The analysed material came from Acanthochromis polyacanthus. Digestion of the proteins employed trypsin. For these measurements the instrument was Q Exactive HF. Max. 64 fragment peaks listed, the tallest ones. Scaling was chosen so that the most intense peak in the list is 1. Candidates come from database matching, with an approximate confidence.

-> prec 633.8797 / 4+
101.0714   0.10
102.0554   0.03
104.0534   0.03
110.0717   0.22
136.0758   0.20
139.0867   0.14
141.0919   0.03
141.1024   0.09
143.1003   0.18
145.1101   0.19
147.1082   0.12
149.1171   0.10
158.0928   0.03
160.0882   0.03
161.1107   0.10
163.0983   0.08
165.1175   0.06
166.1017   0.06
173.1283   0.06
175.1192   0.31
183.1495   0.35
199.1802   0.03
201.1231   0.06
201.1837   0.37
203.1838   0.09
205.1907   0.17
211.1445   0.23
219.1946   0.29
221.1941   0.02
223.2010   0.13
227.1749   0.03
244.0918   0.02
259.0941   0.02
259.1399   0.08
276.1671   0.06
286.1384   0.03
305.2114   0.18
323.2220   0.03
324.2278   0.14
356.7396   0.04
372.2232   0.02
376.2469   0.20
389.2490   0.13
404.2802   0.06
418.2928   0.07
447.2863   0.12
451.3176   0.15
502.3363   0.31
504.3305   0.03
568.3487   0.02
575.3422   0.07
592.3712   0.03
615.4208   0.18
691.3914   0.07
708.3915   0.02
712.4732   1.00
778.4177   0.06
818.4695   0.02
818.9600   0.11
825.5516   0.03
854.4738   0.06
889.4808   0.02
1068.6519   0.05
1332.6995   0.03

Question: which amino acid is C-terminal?
Arginine, R.

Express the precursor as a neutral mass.
With 1.00728 as the proton mass, (m/z − 1.00728) × 4 = 2531.490 Da.

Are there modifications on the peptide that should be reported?
Yes. To be listed: an iTRAQ 8-plex tag on the N-terminus and an iTRAQ 8-plex tag on K4.

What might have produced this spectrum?
1. (itraq8)-AAQK(itraq8)QESLGDALPLIITR, probability 0.99

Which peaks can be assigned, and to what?
  712.47 y6
  502.34 y4
  175.12 y1
  376.25 b1
  615.42 y5
  305.21 tag ion
  324.23 internal LPL
  389.25 y3
  447.29 b2
  818.96 b10 2+
  101.07 imm(Q)
  259.14 y2-NH3
  575.34 b3
  276.17 y2
  404.28 y7-H2O 2+
  854.47 b11 2+
  1068.65 y10
  356.74 y6 2+
  158.09 y1-NH3
  504.33 b4 2+
  102.06 imm(E)
  825.55 y7
  286.14 internal LGD
  568.35 b5 2+
  818.47 internal QK(itraq8)QE
  372.22 y3-NH3
  244.09 internal GDA

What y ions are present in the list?
y1, y2, y3, y4, y5, y6, y7 and y10.

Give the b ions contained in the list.
b1, b2, b3, b4, b5, b10 and b11.